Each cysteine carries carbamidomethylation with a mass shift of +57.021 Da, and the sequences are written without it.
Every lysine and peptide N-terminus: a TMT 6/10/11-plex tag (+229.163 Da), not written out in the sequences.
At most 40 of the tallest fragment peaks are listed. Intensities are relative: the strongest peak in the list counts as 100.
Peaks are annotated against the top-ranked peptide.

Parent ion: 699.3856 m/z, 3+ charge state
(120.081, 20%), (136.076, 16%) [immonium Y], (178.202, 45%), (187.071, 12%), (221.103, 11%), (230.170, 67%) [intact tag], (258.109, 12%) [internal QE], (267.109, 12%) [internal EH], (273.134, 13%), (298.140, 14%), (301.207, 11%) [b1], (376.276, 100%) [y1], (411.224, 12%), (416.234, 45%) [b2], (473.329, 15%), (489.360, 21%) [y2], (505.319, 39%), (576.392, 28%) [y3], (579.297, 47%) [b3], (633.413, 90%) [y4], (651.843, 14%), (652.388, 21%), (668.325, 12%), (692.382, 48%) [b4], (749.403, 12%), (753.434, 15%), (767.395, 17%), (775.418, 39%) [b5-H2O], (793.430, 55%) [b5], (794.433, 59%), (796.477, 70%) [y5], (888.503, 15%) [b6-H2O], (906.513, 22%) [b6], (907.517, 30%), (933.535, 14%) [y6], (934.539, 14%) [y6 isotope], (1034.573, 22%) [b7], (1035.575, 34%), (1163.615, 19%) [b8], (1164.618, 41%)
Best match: ADYLTLQEHYGSLK
Conf.: 0.99
Not ruled out: n/a
Mods: only the fixed ones; Chemical formula: C90[13C]8H152N20[15N]2O28; Error: -0.3 ppm; Intensity explained: 64%; Cleavages seen: 13 of 13; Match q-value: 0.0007; From protein: Ornithine transcarbamylase, mitochondrial (Otc, P11725); Protein positions: 174-187; Protein's organism: Mus musculus; Cleavage: one end was not made by the enzyme; Residues the ladder does not order: none

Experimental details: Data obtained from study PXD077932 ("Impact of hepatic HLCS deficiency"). The sample material stems from Mus musculus. Sample conditions: run type: fraction series; material: liver; genotype: Hlcs floxed; time: 24 h fasted; tmt mix: eGFP-injected control and iCre-injected Hlcs liver knockout; fraction: 7. The digesting enzyme was trypsin. Acquisition details: instrument Orbitrap Fusion Lumos, fragmentation HCD.